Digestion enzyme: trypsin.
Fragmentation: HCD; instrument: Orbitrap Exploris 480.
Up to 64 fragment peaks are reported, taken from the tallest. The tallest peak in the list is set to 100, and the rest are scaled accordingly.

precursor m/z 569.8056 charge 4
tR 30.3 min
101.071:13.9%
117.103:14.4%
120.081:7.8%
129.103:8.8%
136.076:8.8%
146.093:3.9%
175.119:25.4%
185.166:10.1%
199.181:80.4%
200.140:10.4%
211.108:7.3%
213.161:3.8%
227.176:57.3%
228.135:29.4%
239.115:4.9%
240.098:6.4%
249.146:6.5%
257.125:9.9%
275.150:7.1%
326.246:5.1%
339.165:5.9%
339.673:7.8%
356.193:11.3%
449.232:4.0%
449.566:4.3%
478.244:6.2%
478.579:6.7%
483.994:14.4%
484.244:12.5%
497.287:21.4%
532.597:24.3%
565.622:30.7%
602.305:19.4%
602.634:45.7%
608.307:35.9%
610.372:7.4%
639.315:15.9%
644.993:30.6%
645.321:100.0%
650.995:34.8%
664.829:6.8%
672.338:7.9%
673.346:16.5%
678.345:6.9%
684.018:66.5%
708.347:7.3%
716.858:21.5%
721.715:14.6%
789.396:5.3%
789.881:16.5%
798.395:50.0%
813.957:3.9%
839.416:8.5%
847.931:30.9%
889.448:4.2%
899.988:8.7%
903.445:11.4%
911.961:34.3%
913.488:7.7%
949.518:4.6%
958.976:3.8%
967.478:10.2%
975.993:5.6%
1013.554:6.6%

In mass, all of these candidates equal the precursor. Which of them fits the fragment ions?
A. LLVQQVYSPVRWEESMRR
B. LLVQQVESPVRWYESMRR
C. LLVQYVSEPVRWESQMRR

Option A, LLVQQVYSPVRWEESMRR. Looking at matched b and y ions, we get 20 for A, 16 for B and 9 for C.

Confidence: confident
Marked peaks: 175.119 y1 | 275.150 y4(2+) | 678.345 y5 | 339.673 y5(2+) | 673.346 y10(2+) | 449.232 y10(3+) | 716.858 y11(2+) | 478.244 y11(3+) | 798.395 y12(2+) | 532.597 y12(3+) | 847.931 y13(2+) | 565.622 y13(3+) | 911.961 y14(2+) | 608.307 y14(3+) | 975.993 y15(2+) | 650.995 y15(3+) | 684.018 y16(3+) | 721.715 y17(3+) | 227.176 b2 | 326.246 b3 | 664.829 y10-NH3(2+) | 708.347 y11-NH3(2+) | 789.396 y12-H2O(2+) | 789.881 y12-NH3(2+) | 839.416 y13-NH3(2+) | 903.445 y14-NH3(2+) | 967.478 y15-NH3(2+) | 199.181 a2 | 185.166 int. LV-CO | 200.140 int. VQ-CO | 213.161 int. LV | 228.135 int. VQ | 257.125 int. QQ | 356.193 int. VQQ | 101.071 imm(Q) | 136.076 imm(Y) | 449.566 y10(3+) isotope | 478.579 y11(3+) isotope